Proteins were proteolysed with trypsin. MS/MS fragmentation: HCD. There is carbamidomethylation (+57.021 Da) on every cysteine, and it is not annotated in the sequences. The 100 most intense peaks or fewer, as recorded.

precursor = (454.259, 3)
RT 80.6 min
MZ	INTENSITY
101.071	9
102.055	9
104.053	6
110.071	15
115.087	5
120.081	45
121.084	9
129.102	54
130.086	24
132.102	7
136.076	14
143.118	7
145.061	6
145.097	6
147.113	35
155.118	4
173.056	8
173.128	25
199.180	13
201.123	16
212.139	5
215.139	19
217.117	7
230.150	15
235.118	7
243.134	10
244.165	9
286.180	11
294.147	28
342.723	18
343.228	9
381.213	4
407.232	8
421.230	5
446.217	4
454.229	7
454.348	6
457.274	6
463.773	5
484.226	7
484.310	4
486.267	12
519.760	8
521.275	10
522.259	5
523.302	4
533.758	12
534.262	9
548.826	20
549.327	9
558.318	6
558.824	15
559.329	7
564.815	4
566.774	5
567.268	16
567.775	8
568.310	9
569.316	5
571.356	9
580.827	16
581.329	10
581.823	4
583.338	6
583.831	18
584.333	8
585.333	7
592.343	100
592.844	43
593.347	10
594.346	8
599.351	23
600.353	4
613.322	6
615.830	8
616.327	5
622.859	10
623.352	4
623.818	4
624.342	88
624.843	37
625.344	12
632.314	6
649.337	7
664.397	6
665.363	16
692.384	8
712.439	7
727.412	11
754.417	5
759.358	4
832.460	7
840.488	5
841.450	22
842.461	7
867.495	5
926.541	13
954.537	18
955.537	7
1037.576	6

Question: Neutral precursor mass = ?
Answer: The m/z less the proton mass (1.00728), all multiplied by 3, is 1359.755 Da.

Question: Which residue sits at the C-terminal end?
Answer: K = lysine.

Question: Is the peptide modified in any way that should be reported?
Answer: Yes. The peptide carries the following: oxidation on M10.

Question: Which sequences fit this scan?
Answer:
1. LSERLIQNIM[Oxidation]K 99%

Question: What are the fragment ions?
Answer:
  101.071 imm. Q
  102.055 imm. E
  104.053 imm. M
  129.102 y1-H2O+
  130.086 y1-NH3+
  147.113 y1+
  173.128 a2+
  201.123 b2+
  230.150 y2-CH4SO+
  294.147 y2+
  407.232 y3+
  457.274 y4-CH4SO+
  486.267 b4+
  521.275 y4+
  548.826 y9-CH4SO++
  549.327 y9-CH4SO++ 13C
  571.356 a5+
  580.827 y9++
  581.329 y9++ 13C
  585.333 y5-CH4SO+
  592.343 y10-CH4SO++
  592.844 y10-CH4SO++ 13C
  593.347 y10-CH4SO++ 13C2
  599.351 b5+
  600.353 b5+ 13C
  615.830 y10-NH3++
  616.327 y10-NH3++ 13C
  624.342 y10++
  624.843 y10++ 13C
  625.344 y10++ 13C2
  649.337 y5+
  712.439 b6+
  840.488 b7+
  926.541 a8+
  954.537 b8+
  955.537 b8+ 13C

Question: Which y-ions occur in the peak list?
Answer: y1, y2, y3, y4, y5, y9 and y10.